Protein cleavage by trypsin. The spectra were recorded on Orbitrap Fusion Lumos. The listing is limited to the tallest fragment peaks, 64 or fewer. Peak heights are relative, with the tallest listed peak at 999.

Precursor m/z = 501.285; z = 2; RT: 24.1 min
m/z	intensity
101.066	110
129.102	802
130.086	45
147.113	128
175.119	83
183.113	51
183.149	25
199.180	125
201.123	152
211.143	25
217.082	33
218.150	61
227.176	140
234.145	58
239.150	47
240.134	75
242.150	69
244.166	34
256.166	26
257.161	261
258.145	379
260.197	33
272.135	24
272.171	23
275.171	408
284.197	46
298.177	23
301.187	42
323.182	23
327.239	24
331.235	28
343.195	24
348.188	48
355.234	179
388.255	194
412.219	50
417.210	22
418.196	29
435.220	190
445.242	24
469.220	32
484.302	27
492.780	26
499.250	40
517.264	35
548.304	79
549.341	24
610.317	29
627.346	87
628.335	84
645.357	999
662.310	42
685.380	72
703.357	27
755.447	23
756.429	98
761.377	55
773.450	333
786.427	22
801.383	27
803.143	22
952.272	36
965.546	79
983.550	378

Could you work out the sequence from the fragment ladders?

The precursor is at m/z 501.285, its charge is 2+, and its neutral mass is 1000.555 Da.

y series, read from the C-terminus, starting from water plus a proton (19.018):
y1 147.113: +128.095 = K
y2 234.145: +87.032 = S
y3 348.188: +114.043 = N
y4 435.220: +87.032 = S
y5 548.304: +113.084 = L/I
y6 645.357: +97.053 = P
y7 773.450: +128.093 = K
MH+ minus the last y ion: 228.11 = a gap that could be D + L/I, or E + V, or M + P

Partial sequence: [gap 228.11]KPLSNSK. I and L are not distinguished.

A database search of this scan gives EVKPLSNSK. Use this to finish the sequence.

EV weighs 228.111, for the gap of 228.11.
The whole peptide comes to 1000.555 Da, against 1000.555 measured.

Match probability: 99%
Assigned peaks: y1-18 129.10 | y1-17 130.09 | y1 147.11 | int(PL-28) 183.15 | a2 201.12 | int(PL) 211.14 | y2 234.15 | b5-18^2 275.17 | int(PLS) 298.18 | y6^2 323.18 | y3 348.19 | int(PLSN) 412.22 | y4-18 417.21 | y4-17 418.20 | y4 435.22 | int(PLSNS) 499.25 | y5 548.30 | b5-18 549.34 | y6-18 627.35 | y6-17 628.34 | y6 645.36 | y7-18 755.45 | y7-17 756.43 | y7 773.45